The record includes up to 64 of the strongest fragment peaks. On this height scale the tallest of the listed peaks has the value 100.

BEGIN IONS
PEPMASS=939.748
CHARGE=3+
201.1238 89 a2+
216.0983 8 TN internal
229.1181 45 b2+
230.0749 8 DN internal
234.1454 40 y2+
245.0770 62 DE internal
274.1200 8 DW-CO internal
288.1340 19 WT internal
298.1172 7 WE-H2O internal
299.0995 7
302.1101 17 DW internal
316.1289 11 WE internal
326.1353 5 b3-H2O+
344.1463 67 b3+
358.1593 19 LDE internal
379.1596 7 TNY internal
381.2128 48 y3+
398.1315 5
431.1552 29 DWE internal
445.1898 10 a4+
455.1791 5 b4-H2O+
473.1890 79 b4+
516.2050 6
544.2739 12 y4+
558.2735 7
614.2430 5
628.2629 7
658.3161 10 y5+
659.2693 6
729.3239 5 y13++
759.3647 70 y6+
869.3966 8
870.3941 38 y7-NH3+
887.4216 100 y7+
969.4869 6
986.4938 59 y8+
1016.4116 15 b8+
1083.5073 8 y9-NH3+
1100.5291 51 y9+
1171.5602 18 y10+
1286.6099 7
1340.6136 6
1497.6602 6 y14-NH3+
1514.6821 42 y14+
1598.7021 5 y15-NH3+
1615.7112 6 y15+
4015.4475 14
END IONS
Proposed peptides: {"DLDEIDWEWTGGDNANVQTNYFSK": "very strong, 99%"}
Modifications: none
Chemical formula: C124H173N31O45
Monoisotopic mass: 2816.2202 Da
Intensity explained: 92%
Bonds covered: 16 of 23
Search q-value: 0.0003
Measured neutral mass: 2816.222 Da
Order not shown by the fragments: D1-L2, I5-E8, G12-N14, S23-K24

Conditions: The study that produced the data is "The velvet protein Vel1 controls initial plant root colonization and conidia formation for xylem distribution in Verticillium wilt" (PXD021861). The sample comes from Verticillium dahliae JR2. The sample: strain: JR2; material: mycelium; medium: potato dextrose medium; time: 72 h growth; extract: GFP-Trap affinity pull-down. The protein sample was treated with trypsin for digestion. These spectra were measured on Q Exactive HF. Fragment peaks have been charge-reduced to 1+ wherever their charge could be determined.